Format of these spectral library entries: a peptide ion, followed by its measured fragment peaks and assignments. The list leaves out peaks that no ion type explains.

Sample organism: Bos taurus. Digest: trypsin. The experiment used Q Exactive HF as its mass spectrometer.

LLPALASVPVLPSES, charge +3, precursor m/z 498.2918
106.050 100 y1
199.180 55 a2
217.081 33 y2-18
227.175 31 b2
282.182 42 internal-LPA
296.124 24 internal-PSE-18
310.213 30 internal-PVL
314.134 25 internal-PSE
353.217 42 internal-PALA
395.265 16 b4
401.168 22 y4-18
419.179 61 y4
440.248 19 internal-PALAS
508.350 14 b5
532.260 16 y5
666.416 11 b7
728.387 11 y7
Confidence: 99%

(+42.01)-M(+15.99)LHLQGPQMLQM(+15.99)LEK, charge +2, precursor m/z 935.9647
129.103 17 y1-18
147.112 26 y1
190.053 20 b1
223.156 26 internal-LH-28
251.151 21 internal-LH
258.145 16 y2-18
276.155 16 y2
376.196 45 b3-64
389.240 22 y3
412.205 18 a3
440.195 87 b3
472.277 20 y4-64
553.280 32 b4
604.305 16 b10(2+)
617.342 19 b5-64
664.334 23 y5
681.338 47 b5
903.962 61 precursor-64(2+)
904.462 100 precursor-64(2+) iso1
1094.512 20 b9
1190.588 35 y10
1301.610 24 y11-17
1318.644 23 y11
1431.738 39 y12
Confidence: 98%

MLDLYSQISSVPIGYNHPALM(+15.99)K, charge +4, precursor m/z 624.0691
183.149 39 internal-PI-28
197.129 7 internal-VP
201.124 12 internal-IS
211.144 15 internal-PI
216.098 9 internal-SQ
217.136 26 a2
229.118 6 internal-LD
245.132 13 b2
294.147 7 y2
360.159 21 b3
392.184 6 internal-DLY
407.229 6 y3
419.555 14 y11(3+)
473.244 15 b4
511.324 9 y5-64
523.757 20 y9(2+)
575.321 30 y5
580.303 12 y10(2+)
596.828 26 y11-64(2+)
628.826 100 y11(2+)
636.308 11 b5
678.363 8 y12(2+)
705.319 8 b6-18
765.393 11 y14(2+)
851.399 17 b7
964.490 6 b8
1046.512 27 y9
1256.646 15 y11
Confidence: 99%

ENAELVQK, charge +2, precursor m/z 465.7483
72.081 34 immonium V
84.045 60 immonium E-18
84.081 48 immonium K-17
86.097 100 immonium L/I
101.071 19 immonium Q
102.055 76 a1
129.102 77 y1-18
130.086 25 y1-17
147.113 74 y1
201.087 19 internal-AE
226.082 43 b2-18
228.135 14 internal-VQ
244.093 10 b2
257.161 26 y2-18
258.144 40 y2-17
275.170 40 y2
297.121 32 b3-18
374.240 38 y3
426.162 26 b4-18
487.326 55 y4
598.351 10 y5-18
616.364 24 y5
687.400 20 y6
Confidence: 99%

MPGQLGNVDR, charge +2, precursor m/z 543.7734
86.097 34 immonium L/I
101.071 16 immonium Q
104.053 55 immonium M
127.087 15 internal-PG-28
155.082 19 internal-PG
158.093 10 y1-17
171.113 9 internal-LG
175.119 53 y1
186.086 9 internal-GQ
201.105 10 a2
283.140 36 internal-PGQ
290.145 9 y2
396.223 9 internal-PGQL
469.735 10 y9-17(2+)
478.251 100 y9(2+)
503.258 8 y4
560.273 56 y5
673.362 46 y6
858.442 43 y8
955.495 19 y9
Confidence: 99%

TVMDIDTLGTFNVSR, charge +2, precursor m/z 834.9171
173.128 91 a2
175.119 9 y1
201.123 80 b2
229.118 4 internal-DI
247.074 22 internal-MD
262.150 14 y2
312.156 7 internal-IDT-18
330.165 6 internal-IDT
332.163 10 b3
344.144 4 internal-DID
346.144 4 internal-VMD
360.159 6 internal-MDI
361.219 8 y3
429.178 8 b4-18
447.191 36 b4
475.184 12 internal-MDID
475.262 14 y4
542.263 6 b5-18
622.330 16 y5
723.375 16 y6
762.388 4 y7-18
763.373 4 y7-17
776.351 4 b7
780.399 100 y7
893.480 38 y8
994.526 47 y9
1091.551 11 y10-18
1092.527 5 y10-17
1109.557 87 y10
1222.634 27 y11
1337.666 29 y12
1468.710 30 y13
Confidence: 99%